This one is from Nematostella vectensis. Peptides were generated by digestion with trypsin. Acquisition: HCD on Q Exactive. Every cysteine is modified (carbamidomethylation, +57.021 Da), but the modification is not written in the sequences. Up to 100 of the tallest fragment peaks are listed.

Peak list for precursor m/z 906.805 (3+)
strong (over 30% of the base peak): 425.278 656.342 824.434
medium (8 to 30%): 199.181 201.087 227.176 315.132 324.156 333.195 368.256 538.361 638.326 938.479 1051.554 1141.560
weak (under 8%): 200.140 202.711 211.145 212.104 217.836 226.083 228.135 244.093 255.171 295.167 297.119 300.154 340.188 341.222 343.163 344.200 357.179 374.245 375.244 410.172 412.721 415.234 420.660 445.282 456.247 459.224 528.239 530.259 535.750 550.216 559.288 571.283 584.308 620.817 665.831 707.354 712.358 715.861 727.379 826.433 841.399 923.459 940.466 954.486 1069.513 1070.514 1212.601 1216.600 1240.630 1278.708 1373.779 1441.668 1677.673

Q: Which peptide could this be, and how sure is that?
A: ILFATDDFFAVAENLLNPAPPEWK (firm)

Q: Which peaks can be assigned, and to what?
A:
y2	333.195
y4	559.288
y5	656.342
y6	727.379
y7	824.434
y7^2	412.721
y8	938.479
y9	1051.554
b2	227.176
b3	374.245
b4	445.282
b8	923.459
b9	1070.514
b10	1141.560
b11	1240.630
y5-H2O	638.326
a2	199.181
int. NL-CO	200.140
int. AE	201.087
int. NP	212.104
int. EN-H2O	226.083
int. NL	228.135
int. EN	244.093
int. AEN-H2O	297.119
int. VAE	300.154
int. AEN	315.132
int. PPE	324.156
int. NLL	341.222
int. ENL	357.179
int. DFF	410.172

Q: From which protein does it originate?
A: Allantoate amidinohydrolase (NEMVEDRAFT_v1g235970, A7SUH3), residues 36 to 59.

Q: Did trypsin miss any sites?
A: None present.

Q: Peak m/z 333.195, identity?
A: The ion observed at m/z 333.195 is y2. It represents the last 2 residues (WK), charge 1+.